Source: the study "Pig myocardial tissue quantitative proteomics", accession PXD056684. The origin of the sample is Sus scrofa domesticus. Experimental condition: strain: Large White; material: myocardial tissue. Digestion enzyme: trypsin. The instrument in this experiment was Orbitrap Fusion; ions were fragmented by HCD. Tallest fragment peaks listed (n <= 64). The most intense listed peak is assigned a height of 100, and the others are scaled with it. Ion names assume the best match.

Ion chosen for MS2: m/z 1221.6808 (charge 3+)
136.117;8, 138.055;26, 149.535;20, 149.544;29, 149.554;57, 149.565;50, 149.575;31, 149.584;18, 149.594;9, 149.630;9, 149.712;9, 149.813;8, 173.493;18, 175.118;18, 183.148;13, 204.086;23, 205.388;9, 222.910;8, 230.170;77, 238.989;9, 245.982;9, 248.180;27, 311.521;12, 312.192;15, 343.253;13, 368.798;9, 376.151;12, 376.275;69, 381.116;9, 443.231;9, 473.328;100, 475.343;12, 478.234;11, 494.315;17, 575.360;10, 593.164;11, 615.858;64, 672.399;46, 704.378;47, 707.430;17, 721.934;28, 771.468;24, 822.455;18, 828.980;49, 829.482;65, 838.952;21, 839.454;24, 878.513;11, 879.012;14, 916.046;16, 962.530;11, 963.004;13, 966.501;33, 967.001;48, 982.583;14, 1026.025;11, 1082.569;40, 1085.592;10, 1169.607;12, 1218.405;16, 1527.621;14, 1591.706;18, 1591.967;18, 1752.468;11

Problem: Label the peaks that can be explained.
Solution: [(473.328, "y2"), (230.170, "tag ion"), (376.275, "y1"), (829.482, "b11++ 13C"), (615.858, "b7++"), (828.980, "b11++"), (672.399, "b8++"), (1082.569, "y7"), (721.934, "b9++"), (771.468, "b10++"), (822.455, "y5"), (494.315, "b5++"), (707.430, "y4"), (312.192, "int PLT"), (879.012, "b12++ 13C"), (343.253, "b1"), (376.151, "int PYD"), (878.513, "b12++"), (443.231, "int PLTM")]

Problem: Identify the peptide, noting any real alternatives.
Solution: (tmt)-IK(tmt)TADQDLVVDVGQPLTMVVPYDAYPK(tmt) (prob. 99%)

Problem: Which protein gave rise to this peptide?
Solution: Titin (A0A480SN35), residues 7777 to 7803 (shared; other genes: 18).